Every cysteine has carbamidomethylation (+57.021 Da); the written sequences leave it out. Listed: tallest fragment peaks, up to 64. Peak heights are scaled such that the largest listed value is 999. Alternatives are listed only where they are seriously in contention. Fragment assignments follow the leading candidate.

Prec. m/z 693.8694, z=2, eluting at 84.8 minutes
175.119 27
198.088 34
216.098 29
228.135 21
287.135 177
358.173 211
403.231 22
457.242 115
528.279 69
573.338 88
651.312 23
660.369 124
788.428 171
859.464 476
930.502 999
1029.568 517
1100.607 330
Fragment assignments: 175.12 is y1, 403.23 is y3, 573.34 is y5, 660.37 is y6, 788.43 is y7, 859.46 is y8, 930.50 is y9, 1029.57 is y10, 1100.61 is y11, 216.10 is b2, 287.14 is b3, 358.17 is b4, 457.24 is b5, 528.28 is b6, 198.09 is b2-H2O
Assignment: [Carbamyl]-TAAAVAAQSGILDR
Estimated probability: 90%
Mods: carbamylation on the N-terminus
Explained intensity: 99%
Bonds covered: 10 of 13
Species: Homo sapiens
Neutral mass: 1385.724 Da
Stretches of unproven order: T1-A2, G10-I11, L12-D13

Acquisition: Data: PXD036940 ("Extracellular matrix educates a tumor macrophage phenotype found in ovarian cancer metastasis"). The specimen is from Homo sapiens. Sample details: clinical group: ovarian cancer metastasis; extract: ECM enrichment, urea solubilization, trypsin digest. Enzyme: trypsin. Run on Q Exactive.